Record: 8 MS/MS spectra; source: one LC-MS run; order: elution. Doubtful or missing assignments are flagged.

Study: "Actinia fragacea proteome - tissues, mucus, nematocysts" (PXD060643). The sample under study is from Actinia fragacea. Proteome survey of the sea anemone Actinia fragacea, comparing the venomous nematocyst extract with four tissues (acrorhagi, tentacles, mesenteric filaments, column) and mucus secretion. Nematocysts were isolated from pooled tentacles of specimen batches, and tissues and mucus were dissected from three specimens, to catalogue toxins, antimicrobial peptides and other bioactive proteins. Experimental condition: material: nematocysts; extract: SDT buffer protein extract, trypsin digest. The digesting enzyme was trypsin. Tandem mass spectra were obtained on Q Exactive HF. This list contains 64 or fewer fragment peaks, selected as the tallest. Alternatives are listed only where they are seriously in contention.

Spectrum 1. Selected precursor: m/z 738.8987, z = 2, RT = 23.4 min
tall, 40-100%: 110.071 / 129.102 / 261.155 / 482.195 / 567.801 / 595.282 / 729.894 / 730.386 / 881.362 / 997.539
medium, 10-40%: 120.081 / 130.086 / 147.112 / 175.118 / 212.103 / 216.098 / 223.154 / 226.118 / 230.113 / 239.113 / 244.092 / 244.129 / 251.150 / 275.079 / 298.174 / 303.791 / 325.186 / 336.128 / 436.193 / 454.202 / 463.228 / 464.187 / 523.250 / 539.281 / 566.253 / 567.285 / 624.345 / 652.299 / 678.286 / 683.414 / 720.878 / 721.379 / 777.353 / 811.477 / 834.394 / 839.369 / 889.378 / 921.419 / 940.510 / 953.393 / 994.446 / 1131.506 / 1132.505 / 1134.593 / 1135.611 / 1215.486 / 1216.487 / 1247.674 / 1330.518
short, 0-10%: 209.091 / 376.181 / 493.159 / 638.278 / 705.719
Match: QTLHGEQPLQVAR, probability 99%
Chemical formula: C63H105N21O20
Matched intensity: 33%
Peaks accounted for: {"110.071": "imm. H", "175.118": "y1", "212.103": "b2-H2O", "230.113": "b2", "325.186": "b3-H2O", "463.228": "b4-NH3", "567.801": "y10++", "624.345": "y11++", "683.414": "y6", "729.894": "prec-H2O++", "730.386": "prec-NH3++", "777.353": "b7-NH3", "811.477": "y7", "940.510": "y8", "997.539": "y9", "1134.593": "y10", "1247.674": "y11"}

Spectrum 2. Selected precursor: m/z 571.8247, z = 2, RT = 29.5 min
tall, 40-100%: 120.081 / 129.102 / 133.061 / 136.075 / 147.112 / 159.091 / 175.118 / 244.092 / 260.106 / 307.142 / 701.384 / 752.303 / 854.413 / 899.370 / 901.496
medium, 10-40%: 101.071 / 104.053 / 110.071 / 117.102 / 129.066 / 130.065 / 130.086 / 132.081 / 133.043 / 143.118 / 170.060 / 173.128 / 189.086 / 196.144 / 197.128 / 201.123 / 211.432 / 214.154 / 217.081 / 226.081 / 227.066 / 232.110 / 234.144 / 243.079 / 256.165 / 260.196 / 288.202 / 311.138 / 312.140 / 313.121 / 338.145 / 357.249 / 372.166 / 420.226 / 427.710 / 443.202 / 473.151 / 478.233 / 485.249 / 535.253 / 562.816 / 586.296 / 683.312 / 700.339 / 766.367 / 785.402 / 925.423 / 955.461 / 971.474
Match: QITVTNEPIK, probability 99%
Chemical formula: C50H87N13O17
Matched intensity: 19%
Peaks accounted for: {"101.071": "a1", "129.102": "y1-H2O", "130.086": "y1-NH3", "147.112": "y1", "214.154": "a2", "260.196": "y2", "357.249": "y3", "562.816": "prec-H2O++", "701.384": "y6", "901.496": "y8"}
Looks chimeric with: DQFGC(cam)DIC(cam)K, charge 2, m/z 571.73; its peaks: b2 244.092, y2 307.142, y3 420.226, y4 535.253, y6 752.303, y7 899.370

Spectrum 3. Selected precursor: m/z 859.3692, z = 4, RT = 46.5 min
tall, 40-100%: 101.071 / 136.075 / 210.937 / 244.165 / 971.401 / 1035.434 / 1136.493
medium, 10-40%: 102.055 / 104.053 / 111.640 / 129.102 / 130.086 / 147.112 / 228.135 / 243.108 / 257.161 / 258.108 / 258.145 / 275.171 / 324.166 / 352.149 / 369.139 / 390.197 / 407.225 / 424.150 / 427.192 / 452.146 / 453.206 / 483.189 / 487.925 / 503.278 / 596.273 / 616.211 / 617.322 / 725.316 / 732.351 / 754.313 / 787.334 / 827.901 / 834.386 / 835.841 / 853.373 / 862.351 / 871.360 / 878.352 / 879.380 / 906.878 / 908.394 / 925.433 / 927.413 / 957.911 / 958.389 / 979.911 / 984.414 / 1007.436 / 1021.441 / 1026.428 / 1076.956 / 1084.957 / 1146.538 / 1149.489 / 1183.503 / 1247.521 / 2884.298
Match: SVHESGQQM(ox)VDDGHYAADQVQEQM(ox)DNLDQK, probability 80% / SVHESGQQMVDDGH(ox)YAADQVQEQM(ox)DNLDQK, probability 5%
Peaks accounted for for the first candidate: {"101.071": "imm. Q", "102.055": "imm. E", "104.053": "imm. M", "129.102": "y1-H2O", "130.086": "y1-NH3", "136.075": "imm. Y", "147.112": "y1", "257.161": "y2-H2O", "258.108": "AAD internal", "258.145": "y2-NH3", "275.171": "y2", "324.166": "b3", "390.197": "y3", "427.192": "b8++", "453.206": "b4", "503.278": "y4", "617.322": "y5", "725.316": "b7", "732.351": "y6", "853.373": "b8", "862.351": "y7-NH3", "879.380": "y7", "1007.436": "y8", "1076.956": "b20-H2O++", "1136.493": "y9", "1247.521": "y10-NH3"}

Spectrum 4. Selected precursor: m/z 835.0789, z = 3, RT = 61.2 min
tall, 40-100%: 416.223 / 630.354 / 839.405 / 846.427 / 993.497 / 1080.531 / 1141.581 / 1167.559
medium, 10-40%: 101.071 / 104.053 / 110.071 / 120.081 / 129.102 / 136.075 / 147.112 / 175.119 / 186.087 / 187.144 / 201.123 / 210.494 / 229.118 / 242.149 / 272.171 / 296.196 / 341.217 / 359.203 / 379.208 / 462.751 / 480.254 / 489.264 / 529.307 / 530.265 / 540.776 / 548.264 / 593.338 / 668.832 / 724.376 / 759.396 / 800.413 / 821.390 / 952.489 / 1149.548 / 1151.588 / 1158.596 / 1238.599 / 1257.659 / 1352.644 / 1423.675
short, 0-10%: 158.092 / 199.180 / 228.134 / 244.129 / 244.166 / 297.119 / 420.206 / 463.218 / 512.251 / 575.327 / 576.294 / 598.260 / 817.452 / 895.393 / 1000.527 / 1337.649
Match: LQHTLMDIQANASSFSETIGSPR, probability 99%
Chemical formula: C106H171N31O37S
Matched intensity: 64%
Peaks accounted for: {"101.071": "imm. Q", "104.053": "imm. M", "110.071": "imm. H", "120.081": "imm. F", "158.092": "y1-NH3", "175.119": "y1", "186.087": "AN internal", "201.123": "DI-CO internal", "229.118": "DI internal", "242.149": "b2", "272.171": "y2", "359.203": "y3", "379.208": "b3", "416.223": "y4", "420.206": "b7++", "480.254": "b4", "529.307": "y5", "540.776": "b9++", "575.327": "b5-H2O", "576.294": "b10++", "593.338": "b5", "630.354": "y6", "668.832": "b12++", "724.376": "b6", "759.396": "y7", "821.390": "b7-H2O", "839.405": "b7", "846.427": "y8", "952.489": "b8", "993.497": "y9", "1149.548": "y11-H2O", "1151.588": "b10", "1167.559": "y11", "1238.599": "y12", "1352.644": "y13"}

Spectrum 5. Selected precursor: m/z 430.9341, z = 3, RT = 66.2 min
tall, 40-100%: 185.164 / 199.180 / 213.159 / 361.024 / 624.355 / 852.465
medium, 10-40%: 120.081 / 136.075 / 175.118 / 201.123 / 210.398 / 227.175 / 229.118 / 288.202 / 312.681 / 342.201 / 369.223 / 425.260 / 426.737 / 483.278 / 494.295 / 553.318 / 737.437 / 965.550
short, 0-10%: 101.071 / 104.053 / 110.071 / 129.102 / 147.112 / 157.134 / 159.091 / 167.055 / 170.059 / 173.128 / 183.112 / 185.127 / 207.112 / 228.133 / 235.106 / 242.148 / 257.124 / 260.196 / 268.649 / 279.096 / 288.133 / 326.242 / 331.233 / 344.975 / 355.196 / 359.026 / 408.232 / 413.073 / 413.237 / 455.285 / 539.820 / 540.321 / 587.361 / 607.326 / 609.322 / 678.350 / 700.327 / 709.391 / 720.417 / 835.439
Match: VLLLDIAQHLR, probability 99%
Chemical formula: C59H103N17O15
Matched intensity: 76%
Peaks accounted for: {"101.071": "imm. Q", "110.071": "imm. H", "157.134": "IA-CO internal", "175.118": "y1", "185.127": "IA internal", "185.164": "a2", "199.180": "LL-CO internal", "201.123": "LD-CO internal", "213.159": "b2", "227.175": "LL internal", "229.118": "LD internal", "268.649": "y4-NH3++", "288.202": "y2", "312.681": "y5++", "326.242": "b3", "342.201": "LLD internal", "369.223": "y6++", "408.232": "y3-NH3", "413.237": "LDIA internal", "425.260": "y3", "426.737": "y7++", "455.285": "LLLD internal", "483.278": "y8++", "539.820": "y9++", "540.321": "y9++ isotope", "553.318": "y4", "587.361": "y10-H2O++", "607.326": "y5-NH3", "624.355": "y5", "720.417": "y6-NH3", "737.437": "y6", "835.439": "y7-NH3", "852.465": "y7", "965.550": "y8"}

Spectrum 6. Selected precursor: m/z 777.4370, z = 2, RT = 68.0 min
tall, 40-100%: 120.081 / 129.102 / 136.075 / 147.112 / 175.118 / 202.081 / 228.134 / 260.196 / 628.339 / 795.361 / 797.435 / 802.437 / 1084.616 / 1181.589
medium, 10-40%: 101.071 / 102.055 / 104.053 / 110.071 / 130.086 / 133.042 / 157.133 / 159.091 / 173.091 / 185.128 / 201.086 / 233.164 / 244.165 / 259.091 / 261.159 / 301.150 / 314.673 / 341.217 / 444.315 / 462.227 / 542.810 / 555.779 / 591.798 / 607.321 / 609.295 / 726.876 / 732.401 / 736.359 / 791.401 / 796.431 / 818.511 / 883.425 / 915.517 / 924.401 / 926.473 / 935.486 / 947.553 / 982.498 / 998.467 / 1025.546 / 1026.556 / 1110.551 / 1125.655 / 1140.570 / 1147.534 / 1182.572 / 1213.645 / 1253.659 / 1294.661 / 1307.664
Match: LNLEHEFVQAILK, probability 99%
Chemical formula: C72H116N18O20
Matched intensity: 45%
Peaks accounted for: {"101.071": "imm. Q", "102.055": "imm. E", "110.071": "imm. H", "120.081": "imm. F", "129.102": "y1-H2O", "130.086": "y1-NH3", "147.112": "y1", "228.134": "b2", "260.196": "y2", "341.217": "b3", "444.315": "y4", "542.810": "y9++", "555.779": "b9++", "607.321": "b5", "736.359": "b6", "818.511": "y7", "883.425": "b7", "947.553": "y8", "982.498": "b8", "1084.616": "y9", "1110.551": "b9", "1181.589": "b10", "1213.645": "y10", "1294.661": "b11"}

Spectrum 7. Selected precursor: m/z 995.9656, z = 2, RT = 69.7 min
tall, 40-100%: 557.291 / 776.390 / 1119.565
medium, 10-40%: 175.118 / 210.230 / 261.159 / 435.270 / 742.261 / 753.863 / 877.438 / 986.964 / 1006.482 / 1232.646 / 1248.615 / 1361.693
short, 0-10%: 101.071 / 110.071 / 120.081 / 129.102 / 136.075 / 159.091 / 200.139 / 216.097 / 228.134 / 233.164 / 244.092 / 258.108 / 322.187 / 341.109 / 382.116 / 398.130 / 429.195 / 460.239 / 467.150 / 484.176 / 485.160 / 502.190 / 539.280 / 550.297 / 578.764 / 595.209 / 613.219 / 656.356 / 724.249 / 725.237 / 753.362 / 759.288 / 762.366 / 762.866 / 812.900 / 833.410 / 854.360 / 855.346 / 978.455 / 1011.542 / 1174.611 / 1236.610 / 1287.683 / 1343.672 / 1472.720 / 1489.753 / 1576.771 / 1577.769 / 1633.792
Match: QDNGSQEILETPEDIFR, probability 90%
Chemical formula: C84H131N23O33
Matched intensity: 55%
Peaks accounted for: {"101.071": "a1", "120.081": "imm. F", "175.118": "y1", "216.097": "a2", "244.092": "b2", "258.108": "QE internal", "322.187": "y2", "341.109": "b3-NH3", "398.130": "b4-NH3", "435.270": "y3", "484.176": "b5-H2O", "485.160": "b5-NH3", "502.190": "b5", "550.297": "y4", "613.219": "b6-NH3", "742.261": "b7-NH3", "759.288": "b7", "776.390": "y6", "854.360": "b8-H2O", "855.346": "b8-NH3", "877.438": "y7", "986.964": "prec-H2O++", "1006.482": "y8", "1119.565": "y9", "1232.646": "y10", "1343.672": "y11-H2O", "1361.693": "y11", "1472.720": "y12-NH3", "1489.753": "y12", "1576.771": "y13", "1577.769": "y13 isotope", "1633.792": "y14"}
Looks chimeric with: FLLSDQLYANAVVPPSEK, charge 2, m/z 996.03; its peaks: b2 261.159, y4 460.239, y5 557.291, y6 656.356, y10 1011.542, y11 1174.611, y12 1287.683

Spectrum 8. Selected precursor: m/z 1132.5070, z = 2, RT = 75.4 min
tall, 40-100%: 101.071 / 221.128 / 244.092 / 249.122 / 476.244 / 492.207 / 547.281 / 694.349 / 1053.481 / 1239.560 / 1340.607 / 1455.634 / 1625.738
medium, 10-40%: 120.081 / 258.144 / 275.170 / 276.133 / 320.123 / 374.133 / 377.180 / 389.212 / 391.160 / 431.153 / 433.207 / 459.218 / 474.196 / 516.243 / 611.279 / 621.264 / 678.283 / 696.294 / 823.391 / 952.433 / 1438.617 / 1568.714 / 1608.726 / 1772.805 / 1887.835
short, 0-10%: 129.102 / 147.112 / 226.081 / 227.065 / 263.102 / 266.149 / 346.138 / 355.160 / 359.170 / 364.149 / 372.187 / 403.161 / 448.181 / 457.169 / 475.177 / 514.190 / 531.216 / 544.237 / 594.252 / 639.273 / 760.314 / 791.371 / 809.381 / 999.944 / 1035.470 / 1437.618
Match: TFQDFGLDTWTEEFASNQK, probability 99%
Chemical formula: C102H142N24O35
Matched intensity: 91%
Peaks accounted for: {"101.071": "imm. Q", "120.081": "imm. F", "129.102": "y1-H2O", "147.112": "y1", "221.128": "a2", "244.092": "QD internal", "249.122": "b2", "258.144": "y2-NH3", "263.102": "DF internal", "275.170": "y2", "276.133": "FQ internal", "320.123": "DFG internal", "359.170": "b3-H2O", "372.187": "y3-NH3", "377.180": "b3", "389.212": "y3", "391.160": "FQD internal", "403.161": "DTW internal", "433.207": "DFGL internal", "448.181": "QDFG internal", "459.218": "y4-NH3", "474.196": "b4-H2O", "475.177": "b4-NH3", "476.244": "y4", "492.207": "b4", "516.243": "LDTW internal", "547.281": "y5", "611.279": "y10-H2O++", "621.264": "b5-H2O", "639.273": "b5", "678.283": "b6-H2O", "694.349": "y6", "696.294": "b6", "791.371": "b7-H2O", "809.381": "b7", "823.391": "y7", "952.433": "y8", "999.944": "y17-NH3++", "1035.470": "y9-H2O", "1053.481": "y9", "1239.560": "y10", "1340.607": "y11", "1437.618": "y12-H2O", "1438.617": "y12-NH3", "1455.634": "y12", "1568.714": "y13", "1625.738": "y14", "1772.805": "y15", "1887.835": "y16"}